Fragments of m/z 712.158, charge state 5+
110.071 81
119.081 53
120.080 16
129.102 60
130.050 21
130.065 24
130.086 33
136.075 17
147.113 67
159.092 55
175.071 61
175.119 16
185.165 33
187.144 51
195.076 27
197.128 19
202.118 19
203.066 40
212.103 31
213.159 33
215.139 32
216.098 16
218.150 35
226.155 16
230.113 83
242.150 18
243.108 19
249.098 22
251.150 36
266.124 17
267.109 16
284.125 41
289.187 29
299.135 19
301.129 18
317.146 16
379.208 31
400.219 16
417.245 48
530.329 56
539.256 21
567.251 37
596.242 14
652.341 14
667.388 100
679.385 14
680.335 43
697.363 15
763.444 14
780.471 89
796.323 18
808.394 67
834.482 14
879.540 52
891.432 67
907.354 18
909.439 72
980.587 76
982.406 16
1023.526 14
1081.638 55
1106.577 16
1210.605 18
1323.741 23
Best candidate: DSVQHLQTLTQSGADQHEAWNQTTVIHLQAAK as its M+1 isotope
ID confidence: 90%
PTMs: none; Chemical formula: C152H239N47O52; Calculated mass: 3554.7502 Da; Bond coverage: 16 of 31
Assignments:
110.071 81 immonium H
119.081 53 ?
120.080 16 ?
129.102 60 y1-H2O+
130.050 21 ?
130.065 24 ?
130.086 33 y1-NH3+
136.075 17 ?
147.113 67 y1+
159.092 55 immonium W
175.071 61 a2+
175.119 16 ?
185.165 33 internal VI-CO
187.144 51 internal TL-CO
195.076 27 ?
197.128 19 internal TL-H2O
202.118 19 internal QT-CO
203.066 40 b2+
212.103 31 internal QT-H2O
213.159 33 internal VI
215.139 32 internal TL
216.098 16 internal QS
218.150 35 y2+
226.155 16 ?
230.113 83 internal QT
242.150 18 internal LQ
243.108 19 internal NQ
249.098 22 internal HE-H2O
251.150 36 internal HL
266.124 17 internal QH
267.109 16 internal HE
284.125 41 ?
289.187 29 y3+
299.135 19 internal TQS-H2O
301.129 18 internal WN
317.146 16 internal TQS
379.208 31 internal QHL
400.219 16 y4-NH3+
417.245 48 y4+
530.329 56 y5+
539.256 21 a5+
567.251 37 b5+
596.242 14 ?
652.341 14 a6+
667.388 100 y6+
679.385 14 ?
680.335 43 b6+
697.363 15 ?
763.444 14 y7-NH3+
780.471 89 y7+
796.323 18 ?
808.394 67 b7+
834.482 14 ?
879.540 52 y8+
891.432 67 b8-H2O+
907.354 18 ?
909.439 72 b8+
980.587 76 y9+
982.406 16 ?
1023.526 14 ?
1081.638 55 y10+
1106.577 16 ?
1210.605 18 ?
1323.741 23 y12+

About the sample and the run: The sample is from Homo sapiens. Sample details: clinical group: histologically normal; time: adult; material: liver; extract: basic reversed-phase peptide fractionation; method: basic reversed-phase fractionation, LTQ Orbitrap Elite; fraction: 20. Digestion enzyme: trypsin. The technique used to fragment the peptides was HCD.